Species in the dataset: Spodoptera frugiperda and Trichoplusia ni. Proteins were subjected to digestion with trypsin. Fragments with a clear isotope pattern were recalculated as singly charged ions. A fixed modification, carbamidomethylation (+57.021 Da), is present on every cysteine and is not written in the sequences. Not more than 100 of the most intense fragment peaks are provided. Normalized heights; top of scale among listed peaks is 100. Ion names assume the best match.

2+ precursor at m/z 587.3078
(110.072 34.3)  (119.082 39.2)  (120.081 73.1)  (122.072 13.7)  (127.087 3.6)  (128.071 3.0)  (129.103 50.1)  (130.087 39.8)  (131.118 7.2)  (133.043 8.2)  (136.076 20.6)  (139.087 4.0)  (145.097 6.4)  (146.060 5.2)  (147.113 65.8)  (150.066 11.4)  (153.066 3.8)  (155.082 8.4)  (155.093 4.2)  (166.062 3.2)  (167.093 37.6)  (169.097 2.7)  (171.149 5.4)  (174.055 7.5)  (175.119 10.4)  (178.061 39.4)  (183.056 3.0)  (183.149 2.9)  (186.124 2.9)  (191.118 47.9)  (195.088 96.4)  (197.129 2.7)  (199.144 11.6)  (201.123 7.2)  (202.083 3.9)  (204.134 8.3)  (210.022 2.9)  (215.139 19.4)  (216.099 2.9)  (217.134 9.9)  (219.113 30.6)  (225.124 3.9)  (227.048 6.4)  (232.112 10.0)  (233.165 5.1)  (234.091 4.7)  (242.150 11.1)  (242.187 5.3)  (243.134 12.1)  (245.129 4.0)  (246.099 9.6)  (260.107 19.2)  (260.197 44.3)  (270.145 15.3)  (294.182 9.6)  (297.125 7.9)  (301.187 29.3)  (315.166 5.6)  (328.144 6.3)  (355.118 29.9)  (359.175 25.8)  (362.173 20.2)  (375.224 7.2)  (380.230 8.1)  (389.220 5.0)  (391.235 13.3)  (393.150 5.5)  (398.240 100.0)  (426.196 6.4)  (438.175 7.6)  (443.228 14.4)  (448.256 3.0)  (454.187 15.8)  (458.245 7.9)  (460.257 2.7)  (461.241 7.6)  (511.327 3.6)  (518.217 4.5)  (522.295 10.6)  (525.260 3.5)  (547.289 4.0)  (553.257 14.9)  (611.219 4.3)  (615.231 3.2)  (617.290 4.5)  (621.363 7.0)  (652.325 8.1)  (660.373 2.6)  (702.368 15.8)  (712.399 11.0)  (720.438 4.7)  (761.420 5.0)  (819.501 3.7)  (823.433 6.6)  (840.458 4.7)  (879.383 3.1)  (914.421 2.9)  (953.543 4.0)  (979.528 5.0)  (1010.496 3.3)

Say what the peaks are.
y1 +K at 147.11, y2 +I at 260.20, y3 +D at 375.22, y4 +F at 522.30, y5 +V at 621.36, y7 +VV at 819.50, y8 +C at 979.53, b2 +GH at 195.09, b3 +C at 355.12, b4 +V at 454.19, b5 +V at 553.26, b6 +V at 652.33, b8 +FD at 914.42, y1-H2O at 129.10, y1-NH3 at 130.09, y2-H2O at 242.19, a2 at 167.09, a4 at 426.20, a5 at 525.26, int CVV at 359.18, int VFD at 362.17, int CVVV at 458.25, int VVFD at 461.24, Imm-H at 110.07, Imm-F at 120.08, Imm-C(cam) at 133.04

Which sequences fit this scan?
GHCVVVFDIK [99%]

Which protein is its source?
Brain tumor protein (LOC118263815, A0A2H1W710, Spodoptera frugiperda), residues 761 to 770.

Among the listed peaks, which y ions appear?
y1, y2, y3, y4, y5, y7 and y8.

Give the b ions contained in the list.
b2, b3, b4, b5, b6 and b8.